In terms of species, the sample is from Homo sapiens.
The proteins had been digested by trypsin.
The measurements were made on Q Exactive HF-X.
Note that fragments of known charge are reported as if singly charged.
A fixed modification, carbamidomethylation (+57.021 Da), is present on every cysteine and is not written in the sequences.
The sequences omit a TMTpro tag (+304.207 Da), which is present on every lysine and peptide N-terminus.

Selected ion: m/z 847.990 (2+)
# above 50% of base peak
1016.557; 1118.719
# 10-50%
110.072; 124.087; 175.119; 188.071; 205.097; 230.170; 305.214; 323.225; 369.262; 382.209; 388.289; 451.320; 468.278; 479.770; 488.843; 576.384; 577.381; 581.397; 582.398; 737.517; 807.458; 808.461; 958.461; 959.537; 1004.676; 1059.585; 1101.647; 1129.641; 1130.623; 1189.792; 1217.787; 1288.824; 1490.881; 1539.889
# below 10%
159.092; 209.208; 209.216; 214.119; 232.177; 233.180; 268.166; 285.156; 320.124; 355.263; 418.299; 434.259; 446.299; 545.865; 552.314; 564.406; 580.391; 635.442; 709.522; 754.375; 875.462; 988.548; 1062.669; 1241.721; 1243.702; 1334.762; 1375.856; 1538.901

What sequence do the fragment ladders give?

The precursor has m/z 847.990 and charge 2+, which gives a neutral mass of 1693.965 Da.

Here is the y series, read from the C-terminus and starting from water plus a proton (19.018):
y1 205.097: +186.079 = W
y2 320.124: +115.027 = D
y(n) 958.461: +638.337 = a gap of unknown composition
The whole peptide (MH+) lies 736.51 above the last y ion, matching K(+304.21) with the terminal +304.21

b series read N-terminus first; origin at a proton (1.007):
b1 737.517: +736.510 = K(+304.21) with the terminal +304.21
b(n) 1004.676: +267.159 = a gap of unknown composition
b(n) 1118.719: +114.043 = N
b(n) 1217.787: +99.068 = V
b(n) 1288.824: +71.037 = A
b(n) 1375.856: +87.032 = S
b(n) 1490.881: +115.025 = D
Between the last b ion and the whole peptide (MH+ - H2O): 186.08 = W

These steps get as far as K(267.159 Da)NVASDW, leaving the gaps open.

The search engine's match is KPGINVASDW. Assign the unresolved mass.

PGI weighs 267.158, for the gap of 267.159.
The peptide's calculated mass is 1693.965 Da.

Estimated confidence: secure
Labelled peaks:
y1 205.097
y2 320.124
y9 958.461
b1 737.517
b4 1004.676
b5 1118.719
b6 1217.787
b7 1288.824
b8 1375.856
b9 1490.881
a1 709.522
a6 1189.792
int PGI 268.166
int GIN 285.156
int PGIN 382.209
int PGINVA 552.314
immonium W 159.092
whole tag 305.214